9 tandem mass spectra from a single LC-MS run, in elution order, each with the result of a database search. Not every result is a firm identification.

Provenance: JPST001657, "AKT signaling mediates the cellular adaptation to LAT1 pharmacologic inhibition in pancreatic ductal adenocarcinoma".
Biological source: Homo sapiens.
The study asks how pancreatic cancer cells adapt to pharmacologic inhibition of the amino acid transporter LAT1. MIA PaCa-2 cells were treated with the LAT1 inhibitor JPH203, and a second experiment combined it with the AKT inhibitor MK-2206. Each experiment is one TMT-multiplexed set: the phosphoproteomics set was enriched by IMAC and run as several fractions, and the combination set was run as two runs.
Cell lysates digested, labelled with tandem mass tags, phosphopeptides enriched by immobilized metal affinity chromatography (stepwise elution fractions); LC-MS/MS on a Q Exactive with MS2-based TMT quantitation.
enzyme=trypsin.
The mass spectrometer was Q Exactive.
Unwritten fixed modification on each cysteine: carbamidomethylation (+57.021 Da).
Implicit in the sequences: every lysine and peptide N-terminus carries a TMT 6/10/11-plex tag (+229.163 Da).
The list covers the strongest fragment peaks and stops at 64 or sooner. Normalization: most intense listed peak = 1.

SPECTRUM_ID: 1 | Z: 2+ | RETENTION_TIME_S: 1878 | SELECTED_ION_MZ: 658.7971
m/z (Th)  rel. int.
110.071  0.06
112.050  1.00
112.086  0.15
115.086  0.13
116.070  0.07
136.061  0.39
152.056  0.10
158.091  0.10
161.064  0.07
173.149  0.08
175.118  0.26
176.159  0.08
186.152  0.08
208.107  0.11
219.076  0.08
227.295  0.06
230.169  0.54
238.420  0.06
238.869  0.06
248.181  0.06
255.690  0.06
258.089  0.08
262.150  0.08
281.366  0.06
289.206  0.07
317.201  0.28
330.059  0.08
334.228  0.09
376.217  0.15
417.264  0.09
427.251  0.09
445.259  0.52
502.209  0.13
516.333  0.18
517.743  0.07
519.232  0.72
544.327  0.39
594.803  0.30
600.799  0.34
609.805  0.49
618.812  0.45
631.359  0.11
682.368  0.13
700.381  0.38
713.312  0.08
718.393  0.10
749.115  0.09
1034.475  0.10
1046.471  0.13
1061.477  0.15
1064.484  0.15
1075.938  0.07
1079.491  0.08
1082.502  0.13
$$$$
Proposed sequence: SQVSS[Phospho]PCSR (0.98)
Mods: phosphorylation on S5; Molecular formula: C46[13C]4H87N15[15N]O21PS; Monoisotopic mass: 1315.5795 Da; Matched intensity: 46%; Backbone bonds with an ion: 7 of 8; Protein's organism: Homo sapiens
Peak annotations: 175.118: y1; 262.150: y2; 519.232: y4; 317.201: b1; 445.259: b2; 544.327: b3; 631.359: b4; 158.091: y1-NH3; 502.209: y4-NH3; 427.251: b2-H2O; 700.381: b5-H3PO4; 289.206: a1; 417.264: a2; 516.333: a3; 609.805: precursor-H3PO4(2+); 112.086: imm(R-NH3); 230.169: cleaved tag

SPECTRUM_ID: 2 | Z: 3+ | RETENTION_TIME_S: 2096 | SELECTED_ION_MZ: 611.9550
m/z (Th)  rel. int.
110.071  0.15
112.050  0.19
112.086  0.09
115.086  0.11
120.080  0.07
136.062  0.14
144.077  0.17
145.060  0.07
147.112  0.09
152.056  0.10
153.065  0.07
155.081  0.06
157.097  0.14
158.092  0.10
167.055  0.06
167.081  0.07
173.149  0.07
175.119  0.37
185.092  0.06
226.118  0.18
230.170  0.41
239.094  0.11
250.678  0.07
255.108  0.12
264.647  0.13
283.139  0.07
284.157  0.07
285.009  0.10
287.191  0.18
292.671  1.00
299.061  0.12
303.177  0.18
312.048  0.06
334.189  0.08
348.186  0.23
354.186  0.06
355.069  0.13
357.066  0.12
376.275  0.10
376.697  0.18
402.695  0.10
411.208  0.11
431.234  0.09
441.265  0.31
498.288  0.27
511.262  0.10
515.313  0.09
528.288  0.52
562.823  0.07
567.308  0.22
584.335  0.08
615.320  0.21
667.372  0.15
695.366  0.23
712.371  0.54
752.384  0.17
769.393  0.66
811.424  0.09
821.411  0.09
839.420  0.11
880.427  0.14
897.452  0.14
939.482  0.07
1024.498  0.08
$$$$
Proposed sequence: GPGGS[Phospho]QGSQGPSPQGAR (0.99)
Mods: phosphorylation on S5; Molecular formula: C68[13C]4H118N24[15N]O29P; Monoisotopic mass: 1832.8369 Da; Matched intensity: 56%; Backbone bonds with an ion: 11 of 16; Protein's organism: Homo sapiens
Peak annotations: 175.119: y1; 303.177: y3; 431.234: y4; 528.288: y5; 264.647: y5(2+); 615.320: y6; 712.371: y7; 769.393: y8; 897.452: y9; 287.191: b1; 441.265: b3; 498.288: b4; 158.092: y1-NH3; 511.262: y5-NH3; 880.427: y9-NH3; 567.308: b5-H3PO4; 695.366: b6-H3PO4; 752.384: b7-H3PO4; 839.420: b8-H3PO4; 1024.498: b10-H3PO4; 145.060: int GS; 155.081: int PG; 157.097: int PS-CO; 167.081: int PS-H2O; 185.092: int PS; 226.118: int PQ; 283.139: int QGP; 112.086: imm(R-NH3); 230.170: cleaved tag

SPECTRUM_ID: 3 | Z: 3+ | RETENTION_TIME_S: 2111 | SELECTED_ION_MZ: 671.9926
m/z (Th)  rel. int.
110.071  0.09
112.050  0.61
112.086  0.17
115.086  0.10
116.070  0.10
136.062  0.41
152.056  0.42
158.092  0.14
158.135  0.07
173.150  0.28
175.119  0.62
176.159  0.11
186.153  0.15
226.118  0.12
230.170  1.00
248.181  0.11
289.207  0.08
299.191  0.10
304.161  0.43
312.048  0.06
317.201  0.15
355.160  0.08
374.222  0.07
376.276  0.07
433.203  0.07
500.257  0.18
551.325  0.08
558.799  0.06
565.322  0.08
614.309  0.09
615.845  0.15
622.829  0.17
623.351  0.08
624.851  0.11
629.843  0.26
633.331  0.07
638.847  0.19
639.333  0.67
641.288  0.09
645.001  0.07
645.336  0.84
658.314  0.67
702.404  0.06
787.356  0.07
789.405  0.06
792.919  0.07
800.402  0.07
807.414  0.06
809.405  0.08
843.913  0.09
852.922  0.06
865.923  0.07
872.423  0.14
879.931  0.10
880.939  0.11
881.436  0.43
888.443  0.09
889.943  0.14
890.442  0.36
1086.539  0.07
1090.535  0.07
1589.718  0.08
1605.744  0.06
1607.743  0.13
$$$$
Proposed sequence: SGS[Phospho]GGGSAKEPQEER (0.70); SGSGGGS[Phospho]AKEPQEER (0.30)
Too few site-determining ions to place the modification firmly.
Protein's organism: Homo sapiens
Peak annotations for the first candidate: 175.119: y1; 304.161: y2; 433.203: y3; 658.314: y5; 787.356: y6; 317.201: b1; 374.222: b2; 614.309: b9(2+); 158.092: y1-NH3; 641.288: y5-NH3; 800.402: y14-H3PO4(2+); 565.322: b9-H3PO4(2+); 629.843: b10-H3PO4(2+); 289.207: a1; 639.333: precursor-H3PO4(3+); 355.160: int EPQ; 112.086: imm(R-NH3); 230.170: cleaved tag

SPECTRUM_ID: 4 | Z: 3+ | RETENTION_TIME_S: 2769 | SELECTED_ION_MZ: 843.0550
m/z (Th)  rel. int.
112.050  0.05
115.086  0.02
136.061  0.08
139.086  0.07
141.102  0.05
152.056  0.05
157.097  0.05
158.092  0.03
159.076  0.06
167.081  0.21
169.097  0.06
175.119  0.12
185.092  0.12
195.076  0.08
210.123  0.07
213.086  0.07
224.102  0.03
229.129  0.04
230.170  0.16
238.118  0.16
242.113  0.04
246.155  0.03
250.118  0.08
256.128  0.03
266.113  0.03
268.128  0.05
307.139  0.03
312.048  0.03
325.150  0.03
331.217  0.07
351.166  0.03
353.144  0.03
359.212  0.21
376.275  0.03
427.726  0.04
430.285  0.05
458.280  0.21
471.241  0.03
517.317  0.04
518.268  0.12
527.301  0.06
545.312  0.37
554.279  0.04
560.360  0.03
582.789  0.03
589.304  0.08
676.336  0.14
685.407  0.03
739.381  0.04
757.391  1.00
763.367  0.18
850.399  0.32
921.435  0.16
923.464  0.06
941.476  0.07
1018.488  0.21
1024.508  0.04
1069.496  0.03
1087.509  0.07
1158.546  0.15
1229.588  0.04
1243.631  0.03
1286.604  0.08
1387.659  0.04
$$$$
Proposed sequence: EVSPDPSTTGAAS[Phospho]PASSSAGGSAAR (0.99)
Mods: phosphorylation on S13; Molecular formula: C96[13C]4H165N29[15N]O44P; Monoisotopic mass: 2526.1438 Da; Matched intensity: 82%; Backbone bonds with an ion: 14 of 24; Protein's organism: Homo sapiens
Peak annotations: 175.119: y1; 246.155: y2; 518.268: y6; 589.304: y7; 676.336: y8; 763.367: y9; 850.399: y10; 921.435: y11; 1018.488: y12; 359.212: b1; 458.280: b2; 545.312: b3; 757.391: b5; 941.476: b7; 158.092: y1-NH3; 229.129: y2-NH3; 1087.509: y13-H3PO4; 1158.546: y14-H3PO4; 1229.588: y15-H3PO4; 1286.604: y16-H3PO4; 1387.659: y17-H3PO4; 527.301: b3-H2O; 739.381: b5-H2O; 923.464: b7-H2O; 1024.508: b8-H2O; 331.217: a1; 430.285: a2; 517.317: a3; 141.102: int PA-CO; 157.097: int SP-CO; 159.076: int TG; 167.081: int SP-H2O; 169.097: int PA; 185.092: int SP; 213.086: int PD; 238.118: int PAS-H2O; 256.128: int PAS; 230.170: cleaved tag

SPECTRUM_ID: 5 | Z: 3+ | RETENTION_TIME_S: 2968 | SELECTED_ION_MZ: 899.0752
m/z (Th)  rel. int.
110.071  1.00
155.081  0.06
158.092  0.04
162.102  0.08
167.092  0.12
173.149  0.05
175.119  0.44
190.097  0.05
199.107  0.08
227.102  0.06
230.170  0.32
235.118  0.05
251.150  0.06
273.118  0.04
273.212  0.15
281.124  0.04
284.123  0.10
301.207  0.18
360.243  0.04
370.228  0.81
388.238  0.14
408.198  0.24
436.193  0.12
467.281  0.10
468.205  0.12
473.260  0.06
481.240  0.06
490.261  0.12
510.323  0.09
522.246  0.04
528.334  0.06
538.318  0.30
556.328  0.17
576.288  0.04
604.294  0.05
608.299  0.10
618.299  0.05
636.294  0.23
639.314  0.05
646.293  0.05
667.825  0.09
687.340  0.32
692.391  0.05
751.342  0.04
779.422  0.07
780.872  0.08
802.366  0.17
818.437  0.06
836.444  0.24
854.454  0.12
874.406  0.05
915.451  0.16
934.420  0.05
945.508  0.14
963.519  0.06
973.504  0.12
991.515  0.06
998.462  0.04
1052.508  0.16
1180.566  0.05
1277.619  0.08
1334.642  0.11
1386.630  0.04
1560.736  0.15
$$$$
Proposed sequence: AS[Phospho]PAPGSGHPEGPGAHLDM[Oxidation]NSLDR (0.99)
Mods: phosphorylation on S2 and oxidation on M19; Molecular formula: C106[13C]4H173N33[15N]O41PS; Monoisotopic mass: 2694.2060 Da; Matched intensity: 74%; Backbone bonds with an ion: 7 of 23; Protein's organism: Homo sapiens
Peak annotations: 175.119: y1; 490.261: y4; 751.342: y6; 301.207: b1; 468.205: b2; 636.294: b4; 934.420: b8; 158.092: y1-NH3; 273.118: y2-NH3; 687.340: y6-CH4SO; 802.366: y7-CH4SO; 915.451: y8-CH4SO; 1052.508: y9-CH4SO; 1180.566: y11-CH4SO; 1277.619: y12-CH4SO; 1334.642: y13-CH4SO; 1560.736: y15-CH4SO; 370.228: b2-H3PO4; 467.281: b3-H3PO4; 538.318: b4-H3PO4; 692.391: b6-H3PO4; 779.422: b7-H3PO4; 836.444: b8-H3PO4; 973.504: b9-H3PO4; 273.212: a1; 608.299: a4; 155.081: int PG; 199.107: int PE-CO; 227.102: int PE; 235.118: int HP; 251.150: int HL; 284.123: int PEG; 436.193: int PGSGH; 110.071: imm(H); 230.170: cleaved tag

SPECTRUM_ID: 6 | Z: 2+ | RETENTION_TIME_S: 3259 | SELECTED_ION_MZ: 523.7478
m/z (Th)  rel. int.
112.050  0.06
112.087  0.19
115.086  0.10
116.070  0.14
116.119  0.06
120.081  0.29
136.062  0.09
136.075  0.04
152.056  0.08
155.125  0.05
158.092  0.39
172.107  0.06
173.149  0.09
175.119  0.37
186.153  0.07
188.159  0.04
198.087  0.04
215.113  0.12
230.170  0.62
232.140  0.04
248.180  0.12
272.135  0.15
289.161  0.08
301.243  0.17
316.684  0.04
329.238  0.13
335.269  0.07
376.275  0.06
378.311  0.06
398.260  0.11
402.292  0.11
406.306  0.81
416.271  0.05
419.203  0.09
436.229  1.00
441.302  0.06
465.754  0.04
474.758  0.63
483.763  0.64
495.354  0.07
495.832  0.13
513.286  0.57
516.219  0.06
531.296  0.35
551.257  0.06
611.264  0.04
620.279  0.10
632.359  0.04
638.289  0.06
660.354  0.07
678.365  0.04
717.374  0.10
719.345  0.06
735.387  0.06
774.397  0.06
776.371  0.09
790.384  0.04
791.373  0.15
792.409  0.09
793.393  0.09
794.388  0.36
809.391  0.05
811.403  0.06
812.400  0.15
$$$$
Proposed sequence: VS[Phospho]DFGGR (0.99)
Mods: phosphorylation on S2; Molecular formula: C39[13C]4H69N11[15N]O16P; Monoisotopic mass: 1045.4797 Da; Matched intensity: 52%; Backbone bonds with an ion: 6 of 6; Protein's organism: Homo sapiens
Peak annotations: 175.119: y1; 232.140: y2; 289.161: y3; 436.229: y4; 551.257: y5; 329.238: b1; 611.264: b3; 158.092: y1-NH3; 215.113: y2-NH3; 272.135: y3-NH3; 419.203: y4-NH3; 620.279: y6-H3PO4; 398.260: b2-H3PO4; 513.286: b3-H3PO4; 660.354: b4-H3PO4; 717.374: b5-H3PO4; 774.397: b6-H3PO4; 301.243: a1; 474.758: precursor-H3PO4(2+); 112.087: imm(R-NH3); 120.081: imm(F); 230.170: cleaved tag

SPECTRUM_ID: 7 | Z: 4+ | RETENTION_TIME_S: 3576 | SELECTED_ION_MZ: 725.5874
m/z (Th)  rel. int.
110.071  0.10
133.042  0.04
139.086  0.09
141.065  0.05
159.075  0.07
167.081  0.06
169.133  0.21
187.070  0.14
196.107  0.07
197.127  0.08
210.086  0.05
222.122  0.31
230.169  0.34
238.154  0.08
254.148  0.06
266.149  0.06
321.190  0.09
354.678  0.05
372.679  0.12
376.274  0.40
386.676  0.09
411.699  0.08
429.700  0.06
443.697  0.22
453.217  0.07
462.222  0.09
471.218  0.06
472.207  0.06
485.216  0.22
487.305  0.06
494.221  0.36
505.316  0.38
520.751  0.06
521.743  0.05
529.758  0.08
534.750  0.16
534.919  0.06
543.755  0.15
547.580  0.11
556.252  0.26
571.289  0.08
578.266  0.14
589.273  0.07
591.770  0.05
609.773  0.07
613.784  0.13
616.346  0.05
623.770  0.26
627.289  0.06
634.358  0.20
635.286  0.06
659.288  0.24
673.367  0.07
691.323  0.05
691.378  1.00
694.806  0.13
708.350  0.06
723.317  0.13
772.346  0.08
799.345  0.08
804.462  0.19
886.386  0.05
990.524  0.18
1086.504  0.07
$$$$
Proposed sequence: EM[Oxidation]EHNTVCAAGTS[Phospho]PVGEIGEEK (0.85); EM[Oxidation]EHNTVCAAGT[Phospho]SPVGEIGEEK (0.10)
Too few site-determining ions to place the modification firmly.
Mods: oxidation on M2 and phosphorylation on S13; Molecular formula: C111[13C]8H194N29[15N]2O46PS2; Monoisotopic mass: 2898.3182 Da; Matched intensity: 69%; Backbone bonds with an ion: 15 of 21; Protein's organism: Homo sapiens
Peak annotations for the first candidate: 376.274: y1; 505.316: y2; 634.358: y3; 691.378: y4; 804.462: y5; 990.524: y7; 635.286: b3; 772.346: b4; 386.676: b4(2+); 886.386: b5; 443.697: b5(2+); 494.221: b6(2+); 1086.504: b7; 543.755: b7(2+); 623.770: b8(2+); 659.288: b9(2+); 694.806: b10(2+); 723.317: b11(2+); 487.305: y2-H2O; 616.346: y3-H2O; 673.367: y4-H2O; 571.289: b3-CH4SO; 708.350: b4-CH4SO; 485.216: b6-H2O(2+); 534.750: b7-H2O(2+); 141.065: int GT-H2O; 159.075: int GT; 169.133: int PV-CO; 187.070: int GE; 197.127: int PV; 254.148: int PVG; 110.071: imm(H); 133.042: imm(C(cam)); 230.169: cleaved tag

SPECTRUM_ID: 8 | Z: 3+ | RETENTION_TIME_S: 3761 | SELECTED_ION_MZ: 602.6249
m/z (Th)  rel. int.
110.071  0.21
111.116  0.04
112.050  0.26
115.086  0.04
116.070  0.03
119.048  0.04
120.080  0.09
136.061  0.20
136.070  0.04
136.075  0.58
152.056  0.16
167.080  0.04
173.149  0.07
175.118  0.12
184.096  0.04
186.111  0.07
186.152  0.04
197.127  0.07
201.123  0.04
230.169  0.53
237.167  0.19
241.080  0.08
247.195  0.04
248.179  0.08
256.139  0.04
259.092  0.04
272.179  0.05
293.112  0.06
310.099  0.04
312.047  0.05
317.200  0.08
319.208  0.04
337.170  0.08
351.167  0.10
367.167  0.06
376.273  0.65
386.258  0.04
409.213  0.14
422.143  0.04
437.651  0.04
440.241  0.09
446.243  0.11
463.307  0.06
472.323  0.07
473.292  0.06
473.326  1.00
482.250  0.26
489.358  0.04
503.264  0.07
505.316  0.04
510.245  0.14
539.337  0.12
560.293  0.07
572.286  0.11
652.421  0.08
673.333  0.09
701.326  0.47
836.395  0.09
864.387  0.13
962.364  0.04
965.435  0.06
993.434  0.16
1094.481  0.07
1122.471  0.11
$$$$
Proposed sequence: SEGS[Phospho]EYEEIPK (0.50); SEGS[Phospho]EYEELPK (0.50)
Mass alone cannot separate the I and L versions.
Peak annotations for the first candidate: 376.273: y1; 473.326: y2; 237.167: y2(2+); 317.200: b1; 446.243: b2; 503.264: b3; 962.364: b6; 560.293: y7-NH3(2+); 572.286: b4-H3PO4; 701.326: b5-H3PO4; 864.387: b6-H3PO4; 993.434: b7-H3PO4; 1122.471: b8-H3PO4; 241.080: int EE-H2O; 259.092: int EE; 293.112: int EY; 136.075: imm(Y); 230.169: cleaved tag

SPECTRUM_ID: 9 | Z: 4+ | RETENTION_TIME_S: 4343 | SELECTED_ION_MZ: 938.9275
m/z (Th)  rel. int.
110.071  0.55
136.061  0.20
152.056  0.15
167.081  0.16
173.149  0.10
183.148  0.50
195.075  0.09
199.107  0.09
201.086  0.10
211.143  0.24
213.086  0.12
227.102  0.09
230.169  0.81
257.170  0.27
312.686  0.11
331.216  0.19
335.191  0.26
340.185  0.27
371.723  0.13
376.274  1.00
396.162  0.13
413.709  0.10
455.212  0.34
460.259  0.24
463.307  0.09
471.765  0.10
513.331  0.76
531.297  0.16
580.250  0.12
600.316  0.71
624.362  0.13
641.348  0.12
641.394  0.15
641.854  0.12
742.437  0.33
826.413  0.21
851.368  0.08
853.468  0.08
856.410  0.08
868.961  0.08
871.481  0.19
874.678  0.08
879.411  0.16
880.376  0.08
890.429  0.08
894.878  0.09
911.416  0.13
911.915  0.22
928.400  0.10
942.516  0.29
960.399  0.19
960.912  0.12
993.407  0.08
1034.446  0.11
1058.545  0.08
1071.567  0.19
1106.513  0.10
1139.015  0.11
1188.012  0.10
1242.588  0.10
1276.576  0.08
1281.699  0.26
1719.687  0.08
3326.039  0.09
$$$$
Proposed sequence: TEAS[Phospho]PESM[Oxidation]LS[Phospho]PSHGSNPIEDPLEAETQHK (0.45); TEAS[Phospho]PES[Phospho]M[Oxidation]LSPSHGSNPIEDPLEAETQHK (0.30); TEAS[Phospho]PESM[Oxidation]LSPS[Phospho]HGSNPIEDPLEAETQHK (0.10); TEAS[Phospho]PESM[Oxidation]LSPSHGS[Phospho]NPIEDPLEAETQHK (0.10)
Too few site-determining ions to place the modification firmly.
Protein's organism: Homo sapiens
Peak annotations for the first candidate: 376.274: y1; 513.331: y2; 257.170: y2(2+); 641.394: y3; 742.437: y4; 371.723: y4(2+); 871.481: y5; 942.516: y6; 471.765: y6(2+); 1071.567: y7; 1281.699: y9; 641.348: y9(2+); 331.216: b1; 460.259: b2; 531.297: b3; 624.362: y3-NH3; 312.686: y3-NH3(2+); 853.468: y5-H2O; 600.316: b4-H3PO4; 826.413: b6-H3PO4; 993.407: b7-H2O; 960.399: b16-H3PO4(2+); 183.148: int PI-CO; 199.107: int PE-CO; 201.086: int EA; 211.143: int PI; 213.086: int DP; 227.102: int PE; 340.185: int PIE; 396.162: int HGSN; 455.212: int PIED; 110.071: imm(H); 230.169: cleaved tag; 641.854: y9(2+) M+1